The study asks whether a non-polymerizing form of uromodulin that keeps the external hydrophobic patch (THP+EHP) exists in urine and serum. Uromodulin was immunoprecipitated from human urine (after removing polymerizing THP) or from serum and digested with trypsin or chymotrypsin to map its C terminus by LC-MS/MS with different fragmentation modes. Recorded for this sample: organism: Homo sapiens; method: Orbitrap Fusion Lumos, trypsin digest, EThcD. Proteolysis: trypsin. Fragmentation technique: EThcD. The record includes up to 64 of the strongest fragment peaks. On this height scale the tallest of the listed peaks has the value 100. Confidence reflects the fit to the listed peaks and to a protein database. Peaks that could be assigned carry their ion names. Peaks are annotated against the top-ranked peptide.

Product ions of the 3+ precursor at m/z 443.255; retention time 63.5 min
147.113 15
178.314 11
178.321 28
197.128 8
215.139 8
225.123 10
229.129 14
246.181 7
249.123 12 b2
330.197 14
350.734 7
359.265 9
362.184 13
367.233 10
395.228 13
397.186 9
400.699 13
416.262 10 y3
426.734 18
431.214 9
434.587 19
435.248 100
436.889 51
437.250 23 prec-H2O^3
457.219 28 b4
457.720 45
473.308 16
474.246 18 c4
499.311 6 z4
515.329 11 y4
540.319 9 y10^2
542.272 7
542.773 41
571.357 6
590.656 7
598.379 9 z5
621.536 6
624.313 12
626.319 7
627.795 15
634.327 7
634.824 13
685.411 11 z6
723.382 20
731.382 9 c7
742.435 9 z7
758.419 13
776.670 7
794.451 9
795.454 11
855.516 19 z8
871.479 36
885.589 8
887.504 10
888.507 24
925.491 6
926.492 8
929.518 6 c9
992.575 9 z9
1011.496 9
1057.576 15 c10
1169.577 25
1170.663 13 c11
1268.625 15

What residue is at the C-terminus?
Arginine, i.e. R.

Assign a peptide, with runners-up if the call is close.
1. FTAHLGSVVQLR [99%]

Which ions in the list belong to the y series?
y3, y4 and y10.